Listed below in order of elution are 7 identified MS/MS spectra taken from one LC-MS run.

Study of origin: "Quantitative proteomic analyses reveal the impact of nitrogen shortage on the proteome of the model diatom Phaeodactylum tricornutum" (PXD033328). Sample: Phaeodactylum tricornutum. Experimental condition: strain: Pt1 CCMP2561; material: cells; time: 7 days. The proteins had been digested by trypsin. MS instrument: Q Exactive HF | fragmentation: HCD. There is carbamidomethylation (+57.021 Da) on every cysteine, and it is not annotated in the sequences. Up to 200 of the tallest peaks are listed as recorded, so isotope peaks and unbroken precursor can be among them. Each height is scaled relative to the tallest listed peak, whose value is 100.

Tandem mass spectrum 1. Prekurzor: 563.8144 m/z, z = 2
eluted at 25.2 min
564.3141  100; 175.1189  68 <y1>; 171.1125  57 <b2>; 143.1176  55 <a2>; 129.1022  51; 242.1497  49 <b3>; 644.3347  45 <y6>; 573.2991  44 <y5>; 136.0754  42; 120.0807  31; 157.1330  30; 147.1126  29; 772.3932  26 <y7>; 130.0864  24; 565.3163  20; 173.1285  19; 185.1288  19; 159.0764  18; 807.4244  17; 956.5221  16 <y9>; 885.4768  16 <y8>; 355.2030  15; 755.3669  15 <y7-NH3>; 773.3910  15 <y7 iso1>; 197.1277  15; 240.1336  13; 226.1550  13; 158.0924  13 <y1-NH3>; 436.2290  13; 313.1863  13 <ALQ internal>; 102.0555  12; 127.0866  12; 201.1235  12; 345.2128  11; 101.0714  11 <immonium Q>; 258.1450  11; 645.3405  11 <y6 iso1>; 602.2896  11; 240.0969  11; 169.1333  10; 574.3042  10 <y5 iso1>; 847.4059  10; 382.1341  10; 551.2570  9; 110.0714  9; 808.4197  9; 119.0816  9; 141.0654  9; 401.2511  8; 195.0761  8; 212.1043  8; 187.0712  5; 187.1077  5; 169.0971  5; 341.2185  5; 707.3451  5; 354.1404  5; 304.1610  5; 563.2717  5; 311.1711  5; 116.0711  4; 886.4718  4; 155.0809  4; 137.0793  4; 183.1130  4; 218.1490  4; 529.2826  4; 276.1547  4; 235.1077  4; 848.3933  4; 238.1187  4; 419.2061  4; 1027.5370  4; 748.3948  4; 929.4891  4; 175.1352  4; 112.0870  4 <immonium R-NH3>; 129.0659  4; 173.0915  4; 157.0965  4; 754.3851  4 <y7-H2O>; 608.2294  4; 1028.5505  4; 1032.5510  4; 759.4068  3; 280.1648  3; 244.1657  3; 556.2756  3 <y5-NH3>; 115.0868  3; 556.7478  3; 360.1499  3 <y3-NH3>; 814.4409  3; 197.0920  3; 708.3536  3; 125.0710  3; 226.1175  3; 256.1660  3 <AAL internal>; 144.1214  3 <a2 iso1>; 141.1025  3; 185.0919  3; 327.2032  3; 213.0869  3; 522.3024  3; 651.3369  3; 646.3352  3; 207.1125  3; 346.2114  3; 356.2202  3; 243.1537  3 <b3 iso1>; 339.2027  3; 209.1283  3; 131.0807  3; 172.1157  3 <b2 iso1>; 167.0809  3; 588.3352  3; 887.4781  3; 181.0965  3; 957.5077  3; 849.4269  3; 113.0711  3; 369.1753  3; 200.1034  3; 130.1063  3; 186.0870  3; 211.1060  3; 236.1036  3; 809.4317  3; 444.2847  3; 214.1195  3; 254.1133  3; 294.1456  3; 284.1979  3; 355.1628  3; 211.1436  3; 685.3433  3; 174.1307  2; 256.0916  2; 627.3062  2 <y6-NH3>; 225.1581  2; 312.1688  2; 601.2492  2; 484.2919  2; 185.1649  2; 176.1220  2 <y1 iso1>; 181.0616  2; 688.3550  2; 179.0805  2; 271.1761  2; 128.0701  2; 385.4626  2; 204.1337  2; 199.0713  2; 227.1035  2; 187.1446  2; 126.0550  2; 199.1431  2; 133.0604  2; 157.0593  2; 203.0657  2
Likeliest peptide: VAALQAPVSDR
Conf.: 99%
Mods: none
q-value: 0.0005
Observed mass: 1125.614 Da

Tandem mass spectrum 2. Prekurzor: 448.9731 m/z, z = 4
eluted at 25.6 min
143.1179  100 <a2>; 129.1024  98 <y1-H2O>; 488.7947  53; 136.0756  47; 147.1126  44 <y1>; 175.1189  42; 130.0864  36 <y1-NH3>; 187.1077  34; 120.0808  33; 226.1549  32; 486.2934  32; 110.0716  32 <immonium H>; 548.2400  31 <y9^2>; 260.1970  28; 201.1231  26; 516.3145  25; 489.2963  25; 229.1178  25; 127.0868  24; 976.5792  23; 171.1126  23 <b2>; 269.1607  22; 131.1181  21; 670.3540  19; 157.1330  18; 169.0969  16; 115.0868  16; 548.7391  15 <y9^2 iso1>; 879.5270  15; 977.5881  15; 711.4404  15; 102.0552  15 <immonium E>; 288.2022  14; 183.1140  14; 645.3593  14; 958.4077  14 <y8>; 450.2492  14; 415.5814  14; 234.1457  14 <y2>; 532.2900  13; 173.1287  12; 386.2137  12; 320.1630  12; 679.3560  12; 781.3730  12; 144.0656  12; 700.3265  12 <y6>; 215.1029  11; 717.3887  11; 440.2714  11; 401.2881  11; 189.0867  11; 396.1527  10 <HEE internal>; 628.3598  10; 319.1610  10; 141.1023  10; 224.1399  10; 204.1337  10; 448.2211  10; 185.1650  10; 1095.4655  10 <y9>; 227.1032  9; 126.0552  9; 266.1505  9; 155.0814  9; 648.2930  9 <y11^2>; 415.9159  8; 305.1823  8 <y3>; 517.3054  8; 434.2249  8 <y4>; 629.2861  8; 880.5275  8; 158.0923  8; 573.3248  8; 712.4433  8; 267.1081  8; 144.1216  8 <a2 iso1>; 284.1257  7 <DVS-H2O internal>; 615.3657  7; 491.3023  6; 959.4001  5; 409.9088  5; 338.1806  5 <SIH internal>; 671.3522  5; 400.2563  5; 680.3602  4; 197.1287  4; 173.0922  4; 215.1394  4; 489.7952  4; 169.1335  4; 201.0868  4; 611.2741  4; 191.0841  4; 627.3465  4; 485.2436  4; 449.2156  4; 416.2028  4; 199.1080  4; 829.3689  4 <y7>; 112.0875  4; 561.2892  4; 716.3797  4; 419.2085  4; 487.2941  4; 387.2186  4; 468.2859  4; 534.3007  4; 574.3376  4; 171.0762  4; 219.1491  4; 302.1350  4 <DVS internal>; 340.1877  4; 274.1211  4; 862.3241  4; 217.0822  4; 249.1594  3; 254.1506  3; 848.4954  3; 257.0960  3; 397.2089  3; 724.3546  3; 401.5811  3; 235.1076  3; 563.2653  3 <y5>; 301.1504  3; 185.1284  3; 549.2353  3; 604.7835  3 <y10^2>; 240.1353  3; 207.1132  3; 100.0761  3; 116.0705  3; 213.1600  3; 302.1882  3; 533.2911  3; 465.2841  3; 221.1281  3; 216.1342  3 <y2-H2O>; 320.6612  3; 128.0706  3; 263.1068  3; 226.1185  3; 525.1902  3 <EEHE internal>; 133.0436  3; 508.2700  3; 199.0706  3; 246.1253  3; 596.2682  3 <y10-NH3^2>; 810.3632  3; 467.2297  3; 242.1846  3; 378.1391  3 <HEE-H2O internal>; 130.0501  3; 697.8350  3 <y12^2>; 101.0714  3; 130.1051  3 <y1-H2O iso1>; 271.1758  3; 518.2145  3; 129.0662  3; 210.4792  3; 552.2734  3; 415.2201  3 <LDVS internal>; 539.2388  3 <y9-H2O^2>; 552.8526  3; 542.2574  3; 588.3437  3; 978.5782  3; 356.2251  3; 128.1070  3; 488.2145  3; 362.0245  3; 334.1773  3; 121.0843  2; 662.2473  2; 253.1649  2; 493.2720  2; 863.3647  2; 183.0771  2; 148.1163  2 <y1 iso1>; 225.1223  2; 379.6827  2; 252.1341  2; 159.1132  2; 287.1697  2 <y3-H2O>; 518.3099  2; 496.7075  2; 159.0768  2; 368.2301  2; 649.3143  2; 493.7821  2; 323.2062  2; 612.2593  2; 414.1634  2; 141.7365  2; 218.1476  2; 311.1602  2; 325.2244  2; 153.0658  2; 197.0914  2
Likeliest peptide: AVLDVSIHEEHEEASK
Conf.: 99%
Mods: none
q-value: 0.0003
Observed mass: 1791.863 Da

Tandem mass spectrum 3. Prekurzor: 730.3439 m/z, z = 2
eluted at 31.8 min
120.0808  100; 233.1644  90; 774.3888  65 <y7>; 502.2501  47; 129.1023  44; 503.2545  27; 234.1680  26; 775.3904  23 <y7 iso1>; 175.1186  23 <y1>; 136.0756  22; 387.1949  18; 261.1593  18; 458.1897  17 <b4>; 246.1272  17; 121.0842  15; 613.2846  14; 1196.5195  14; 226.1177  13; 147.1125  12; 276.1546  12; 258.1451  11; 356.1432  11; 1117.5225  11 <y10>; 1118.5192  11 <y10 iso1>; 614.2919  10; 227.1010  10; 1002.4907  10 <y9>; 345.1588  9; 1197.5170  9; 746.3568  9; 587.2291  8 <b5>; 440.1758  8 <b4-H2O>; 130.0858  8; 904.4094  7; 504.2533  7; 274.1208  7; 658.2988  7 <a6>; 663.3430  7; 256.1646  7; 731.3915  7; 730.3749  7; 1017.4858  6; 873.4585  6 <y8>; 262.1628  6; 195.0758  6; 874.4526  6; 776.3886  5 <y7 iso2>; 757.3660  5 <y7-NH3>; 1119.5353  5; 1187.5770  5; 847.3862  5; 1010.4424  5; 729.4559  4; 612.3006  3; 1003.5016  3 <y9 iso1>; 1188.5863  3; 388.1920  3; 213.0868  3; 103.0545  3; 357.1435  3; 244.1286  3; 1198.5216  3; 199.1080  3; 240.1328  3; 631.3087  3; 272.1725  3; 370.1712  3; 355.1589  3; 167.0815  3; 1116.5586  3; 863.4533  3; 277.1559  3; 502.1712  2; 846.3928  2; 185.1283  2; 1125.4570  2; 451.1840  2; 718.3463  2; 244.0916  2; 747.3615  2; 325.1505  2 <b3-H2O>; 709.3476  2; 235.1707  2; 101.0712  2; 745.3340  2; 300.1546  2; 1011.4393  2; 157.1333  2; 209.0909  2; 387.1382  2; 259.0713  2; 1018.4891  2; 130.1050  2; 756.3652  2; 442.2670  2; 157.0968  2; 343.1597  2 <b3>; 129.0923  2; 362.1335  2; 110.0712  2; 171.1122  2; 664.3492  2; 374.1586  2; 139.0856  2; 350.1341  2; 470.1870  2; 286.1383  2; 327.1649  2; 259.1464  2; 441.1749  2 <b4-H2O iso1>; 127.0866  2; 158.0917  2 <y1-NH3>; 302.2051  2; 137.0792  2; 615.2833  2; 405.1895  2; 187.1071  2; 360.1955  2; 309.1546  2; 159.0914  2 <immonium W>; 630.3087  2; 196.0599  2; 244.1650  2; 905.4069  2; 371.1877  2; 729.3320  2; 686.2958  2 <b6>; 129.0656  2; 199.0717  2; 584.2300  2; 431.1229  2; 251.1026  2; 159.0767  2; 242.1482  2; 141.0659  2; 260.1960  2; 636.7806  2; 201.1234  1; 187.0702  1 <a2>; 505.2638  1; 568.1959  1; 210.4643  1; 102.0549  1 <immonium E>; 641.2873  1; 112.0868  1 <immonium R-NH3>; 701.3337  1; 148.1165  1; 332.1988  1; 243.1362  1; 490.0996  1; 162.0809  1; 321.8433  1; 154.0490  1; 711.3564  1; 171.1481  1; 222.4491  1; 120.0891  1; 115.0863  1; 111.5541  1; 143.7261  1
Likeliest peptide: [+42.0106]-GDKDEVPAGTSWR
Conf.: 90%
Mods: acetylation on the N-terminus
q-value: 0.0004
Observed mass: 1458.673 Da
Another precursor seems to contribute: CIAVIADEQTQGR/2 at m/z 730.86, with b2 274.1208, b3 345.1588, y3 360.1955, y6 718.3463, y8 904.4094, y10 1116.5586

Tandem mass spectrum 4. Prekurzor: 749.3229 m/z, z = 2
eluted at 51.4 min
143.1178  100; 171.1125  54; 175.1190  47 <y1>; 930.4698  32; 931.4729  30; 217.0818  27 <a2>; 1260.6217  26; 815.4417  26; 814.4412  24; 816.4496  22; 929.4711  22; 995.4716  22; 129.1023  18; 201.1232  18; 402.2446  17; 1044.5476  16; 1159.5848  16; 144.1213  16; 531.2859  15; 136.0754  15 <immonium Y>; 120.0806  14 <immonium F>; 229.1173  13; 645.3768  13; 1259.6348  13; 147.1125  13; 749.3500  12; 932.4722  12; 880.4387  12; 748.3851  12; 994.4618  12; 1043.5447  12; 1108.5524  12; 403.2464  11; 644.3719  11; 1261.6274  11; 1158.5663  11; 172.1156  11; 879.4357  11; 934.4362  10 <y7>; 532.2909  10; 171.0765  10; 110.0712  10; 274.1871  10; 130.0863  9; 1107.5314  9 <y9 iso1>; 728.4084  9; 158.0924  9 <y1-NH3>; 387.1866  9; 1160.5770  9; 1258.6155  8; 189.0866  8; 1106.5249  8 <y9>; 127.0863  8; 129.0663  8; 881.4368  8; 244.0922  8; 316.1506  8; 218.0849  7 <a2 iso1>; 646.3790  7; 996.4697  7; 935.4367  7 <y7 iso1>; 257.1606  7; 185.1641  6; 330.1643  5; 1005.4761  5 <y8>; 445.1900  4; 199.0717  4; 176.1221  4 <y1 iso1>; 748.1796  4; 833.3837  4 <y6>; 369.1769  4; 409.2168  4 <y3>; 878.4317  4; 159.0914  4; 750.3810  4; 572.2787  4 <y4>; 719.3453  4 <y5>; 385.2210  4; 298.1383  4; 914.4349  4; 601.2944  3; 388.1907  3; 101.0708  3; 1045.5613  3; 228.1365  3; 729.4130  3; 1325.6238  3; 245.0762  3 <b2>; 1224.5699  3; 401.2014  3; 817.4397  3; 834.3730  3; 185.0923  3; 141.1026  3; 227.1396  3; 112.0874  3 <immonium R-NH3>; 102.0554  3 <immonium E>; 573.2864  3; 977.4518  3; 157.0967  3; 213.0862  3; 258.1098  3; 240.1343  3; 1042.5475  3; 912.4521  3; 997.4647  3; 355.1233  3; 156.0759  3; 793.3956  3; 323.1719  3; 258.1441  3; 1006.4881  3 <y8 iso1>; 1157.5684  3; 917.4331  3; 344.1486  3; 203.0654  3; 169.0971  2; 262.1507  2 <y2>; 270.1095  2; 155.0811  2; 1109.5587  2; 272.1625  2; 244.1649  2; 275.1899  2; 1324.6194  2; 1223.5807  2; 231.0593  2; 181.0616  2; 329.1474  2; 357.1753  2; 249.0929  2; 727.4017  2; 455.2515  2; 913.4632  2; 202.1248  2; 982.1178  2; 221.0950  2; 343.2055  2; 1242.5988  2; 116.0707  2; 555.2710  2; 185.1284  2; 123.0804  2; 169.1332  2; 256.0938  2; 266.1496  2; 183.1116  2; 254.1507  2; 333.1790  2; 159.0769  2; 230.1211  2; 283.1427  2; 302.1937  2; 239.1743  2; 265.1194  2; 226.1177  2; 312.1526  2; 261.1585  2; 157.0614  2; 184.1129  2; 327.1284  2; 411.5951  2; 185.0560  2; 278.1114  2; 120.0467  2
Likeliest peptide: DEM[+15.9949]TATNFYFSR
Conf.: 99%
Mods: oxidation on M3
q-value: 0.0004
Observed mass: 1496.631 Da

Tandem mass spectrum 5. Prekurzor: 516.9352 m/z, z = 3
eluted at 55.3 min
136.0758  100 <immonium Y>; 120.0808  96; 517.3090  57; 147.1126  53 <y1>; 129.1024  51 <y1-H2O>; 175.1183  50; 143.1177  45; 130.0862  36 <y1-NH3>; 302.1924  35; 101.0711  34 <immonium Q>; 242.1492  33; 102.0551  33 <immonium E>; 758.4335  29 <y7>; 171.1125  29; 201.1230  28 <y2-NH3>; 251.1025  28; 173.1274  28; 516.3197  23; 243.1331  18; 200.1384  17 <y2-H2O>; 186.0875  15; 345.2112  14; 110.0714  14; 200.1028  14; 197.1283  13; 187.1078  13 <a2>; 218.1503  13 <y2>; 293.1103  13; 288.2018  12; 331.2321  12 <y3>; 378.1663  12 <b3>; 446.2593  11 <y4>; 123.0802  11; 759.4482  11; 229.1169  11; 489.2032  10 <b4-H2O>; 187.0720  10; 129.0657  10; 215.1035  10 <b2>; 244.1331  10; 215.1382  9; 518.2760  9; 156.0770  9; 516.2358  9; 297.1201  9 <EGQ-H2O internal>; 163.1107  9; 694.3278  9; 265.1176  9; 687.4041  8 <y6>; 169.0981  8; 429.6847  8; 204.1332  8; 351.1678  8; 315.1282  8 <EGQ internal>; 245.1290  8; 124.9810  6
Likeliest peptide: VDYEGQVAQIDLAK
Conf.: 99%
Mods: none
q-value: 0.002
Observed mass: 1547.784 Da

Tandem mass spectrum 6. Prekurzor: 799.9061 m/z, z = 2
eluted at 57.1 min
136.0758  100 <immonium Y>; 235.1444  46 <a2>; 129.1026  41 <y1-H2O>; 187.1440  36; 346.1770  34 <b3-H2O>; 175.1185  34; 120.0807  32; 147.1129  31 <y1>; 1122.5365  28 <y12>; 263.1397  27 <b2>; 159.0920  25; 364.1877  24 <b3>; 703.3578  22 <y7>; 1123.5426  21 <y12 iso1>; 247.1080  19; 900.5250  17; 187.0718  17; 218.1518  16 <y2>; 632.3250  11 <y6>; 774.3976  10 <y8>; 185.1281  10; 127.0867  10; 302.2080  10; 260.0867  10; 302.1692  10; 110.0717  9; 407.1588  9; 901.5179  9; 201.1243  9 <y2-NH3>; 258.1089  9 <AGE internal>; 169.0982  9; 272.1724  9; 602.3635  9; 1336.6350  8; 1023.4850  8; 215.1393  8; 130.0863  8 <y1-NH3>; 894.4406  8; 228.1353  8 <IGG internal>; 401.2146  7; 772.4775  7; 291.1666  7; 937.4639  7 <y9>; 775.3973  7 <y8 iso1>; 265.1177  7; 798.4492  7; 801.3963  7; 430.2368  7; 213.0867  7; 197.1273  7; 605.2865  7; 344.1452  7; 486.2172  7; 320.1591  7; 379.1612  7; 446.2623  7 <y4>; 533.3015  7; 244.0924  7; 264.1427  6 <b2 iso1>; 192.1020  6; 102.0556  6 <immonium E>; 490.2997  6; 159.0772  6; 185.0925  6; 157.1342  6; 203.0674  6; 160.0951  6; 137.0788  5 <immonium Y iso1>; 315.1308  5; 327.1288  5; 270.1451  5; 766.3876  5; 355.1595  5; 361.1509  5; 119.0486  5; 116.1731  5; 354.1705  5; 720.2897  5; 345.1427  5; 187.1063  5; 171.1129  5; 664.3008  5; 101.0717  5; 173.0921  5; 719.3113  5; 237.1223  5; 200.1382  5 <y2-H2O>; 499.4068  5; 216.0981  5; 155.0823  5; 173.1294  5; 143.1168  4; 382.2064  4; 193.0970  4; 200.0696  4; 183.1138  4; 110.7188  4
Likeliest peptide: VYTIGGAYAAGELDAK
Conf.: 99%
Mods: none
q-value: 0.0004
Observed mass: 1597.798 Da

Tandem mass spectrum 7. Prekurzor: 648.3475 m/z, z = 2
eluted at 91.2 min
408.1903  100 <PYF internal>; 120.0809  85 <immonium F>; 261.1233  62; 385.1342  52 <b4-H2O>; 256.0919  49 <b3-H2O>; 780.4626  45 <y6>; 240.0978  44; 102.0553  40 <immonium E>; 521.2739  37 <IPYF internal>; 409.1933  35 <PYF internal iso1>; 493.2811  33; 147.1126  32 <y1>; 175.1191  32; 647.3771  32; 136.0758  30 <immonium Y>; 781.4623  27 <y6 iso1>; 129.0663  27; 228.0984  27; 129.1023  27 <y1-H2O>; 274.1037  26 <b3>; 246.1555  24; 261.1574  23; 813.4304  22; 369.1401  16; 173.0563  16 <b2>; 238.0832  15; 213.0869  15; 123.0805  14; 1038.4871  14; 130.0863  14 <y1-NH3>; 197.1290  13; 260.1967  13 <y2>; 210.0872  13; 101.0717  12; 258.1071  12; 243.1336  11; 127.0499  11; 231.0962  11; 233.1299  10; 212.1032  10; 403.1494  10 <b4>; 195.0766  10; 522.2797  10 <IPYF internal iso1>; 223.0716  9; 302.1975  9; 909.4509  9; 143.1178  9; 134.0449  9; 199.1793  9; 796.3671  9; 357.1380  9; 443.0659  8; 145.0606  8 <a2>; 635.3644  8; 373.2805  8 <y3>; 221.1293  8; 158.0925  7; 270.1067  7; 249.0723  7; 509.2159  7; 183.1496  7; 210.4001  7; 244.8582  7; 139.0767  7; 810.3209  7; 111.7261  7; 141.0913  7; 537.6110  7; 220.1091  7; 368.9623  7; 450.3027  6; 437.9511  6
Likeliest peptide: DGTEIPYFIIK
Conf.: 99%
Mods: none
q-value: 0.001
Observed mass: 1294.680 Da